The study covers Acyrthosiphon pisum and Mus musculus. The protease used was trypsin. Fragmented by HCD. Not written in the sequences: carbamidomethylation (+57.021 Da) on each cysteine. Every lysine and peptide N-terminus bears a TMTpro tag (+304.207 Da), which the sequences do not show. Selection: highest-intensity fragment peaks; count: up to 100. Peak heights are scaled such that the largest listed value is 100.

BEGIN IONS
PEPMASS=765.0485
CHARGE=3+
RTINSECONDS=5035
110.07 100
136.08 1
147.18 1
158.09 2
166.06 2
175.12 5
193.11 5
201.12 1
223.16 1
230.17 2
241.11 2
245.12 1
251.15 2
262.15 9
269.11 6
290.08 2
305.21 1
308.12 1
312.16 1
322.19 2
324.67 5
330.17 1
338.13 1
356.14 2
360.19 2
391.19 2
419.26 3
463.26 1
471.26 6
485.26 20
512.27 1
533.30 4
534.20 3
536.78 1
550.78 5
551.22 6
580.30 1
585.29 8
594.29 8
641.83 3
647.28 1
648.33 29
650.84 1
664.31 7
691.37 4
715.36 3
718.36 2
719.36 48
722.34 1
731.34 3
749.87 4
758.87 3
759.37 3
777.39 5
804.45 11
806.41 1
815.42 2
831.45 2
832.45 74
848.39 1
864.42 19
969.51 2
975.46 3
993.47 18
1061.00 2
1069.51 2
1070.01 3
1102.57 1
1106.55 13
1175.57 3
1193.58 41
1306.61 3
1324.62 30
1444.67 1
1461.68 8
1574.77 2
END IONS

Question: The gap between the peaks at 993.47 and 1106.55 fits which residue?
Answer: The two peaks differ by 113.08; this matches leucine or isoleucine (L/I), residue mass 113.08.

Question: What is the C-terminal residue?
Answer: R (arginine).

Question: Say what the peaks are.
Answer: imm H = 110.07 | y1-NH3 = 158.09 | y1 = 175.12 | internal SL = 201.12 | internal LH-CO = 223.16 | internal HM-CO = 241.11 | y2-NH3 = 245.12 | internal LH = 251.15 | y2 = 262.15 | internal HM = 269.11 | internal CE = 290.08 | intact tag = 305.21 | internal SLE-H2O = 312.16 | internal ALH = 322.19 | internal SLE = 330.17 | internal HMS-H2O = 338.13 | internal HMS = 356.14 | y3 = 391.19 | b1 = 419.26 | b6^2 = 485.26 | b2 = 533.30 | y4-NH3 = 534.20 | b7^2 = 550.78 | y4 = 551.22 | b8-H2O^2 = 585.29 | b8^2 = 594.29 | b9-H2O^2 = 641.83 | y5-NH3 = 647.28 | b3 = 648.33 | b9^2 = 650.84 | y5 = 664.31 | a4 = 691.37 | b10^2 = 715.36 | b4 = 719.36 | y12-H2O^2 = 722.34 | y12^2 = 731.34 | b11-H2O^2 = 749.87 | b11^2 = 758.87 | precursor-NH3^3 = 759.37 | y6 = 777.39 | a5 = 804.45 | b12-H2O^2 = 806.41 | b12^2 = 815.42 | b5 = 832.45 | y7 = 864.42 | b6 = 969.51 | y8-H2O = 975.46 | y8 = 993.47 | y9 = 1106.55 | y10-H2O = 1175.57 | y10 = 1193.58 | y11-H2O = 1306.61 | y11 = 1324.62 | y12 = 1461.68 | y13 = 1574.77

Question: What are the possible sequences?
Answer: {"NNDALHMSLESLICESR": "confident, 99%"}

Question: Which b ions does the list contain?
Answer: b1, b2, b3, b4, b5, b6, b7, b8, b9, b10, b11 and b12.